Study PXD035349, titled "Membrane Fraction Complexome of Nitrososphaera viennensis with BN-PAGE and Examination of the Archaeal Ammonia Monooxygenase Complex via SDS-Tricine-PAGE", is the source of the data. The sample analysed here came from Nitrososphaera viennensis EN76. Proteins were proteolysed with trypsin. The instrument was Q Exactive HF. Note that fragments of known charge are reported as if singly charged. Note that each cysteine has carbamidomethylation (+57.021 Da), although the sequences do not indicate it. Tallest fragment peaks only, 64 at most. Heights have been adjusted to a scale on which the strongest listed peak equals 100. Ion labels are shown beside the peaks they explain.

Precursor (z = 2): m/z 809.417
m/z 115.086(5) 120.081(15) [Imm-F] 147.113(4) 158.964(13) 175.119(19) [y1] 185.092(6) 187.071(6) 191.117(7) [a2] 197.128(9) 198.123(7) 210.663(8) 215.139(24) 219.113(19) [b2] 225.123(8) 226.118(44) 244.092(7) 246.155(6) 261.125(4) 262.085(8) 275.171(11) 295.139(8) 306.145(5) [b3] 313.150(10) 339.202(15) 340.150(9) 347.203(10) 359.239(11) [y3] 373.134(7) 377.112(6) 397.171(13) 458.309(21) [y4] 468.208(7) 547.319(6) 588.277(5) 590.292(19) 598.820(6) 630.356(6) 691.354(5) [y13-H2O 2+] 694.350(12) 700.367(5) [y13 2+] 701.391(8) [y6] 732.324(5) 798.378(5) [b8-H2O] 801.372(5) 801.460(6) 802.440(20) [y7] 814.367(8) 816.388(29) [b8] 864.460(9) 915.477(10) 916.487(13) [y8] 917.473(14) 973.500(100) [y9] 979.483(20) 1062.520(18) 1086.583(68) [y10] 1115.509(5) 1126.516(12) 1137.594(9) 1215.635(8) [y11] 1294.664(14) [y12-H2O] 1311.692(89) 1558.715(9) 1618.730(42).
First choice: FASPQ[Deamidated]LGNTQDVALR
Confidence in the match: 0.75
Not ruled out: FASPQLGNTQDVALR at M+1, probability 0.20
The extra dalton could be deamidation or an isotope peak.
Protein match: ABC uptake transporter, substrate-binding protein (NVIE_024150, A0A060HND3)
Location: 160-174
Organism: Nitrososphaera viennensis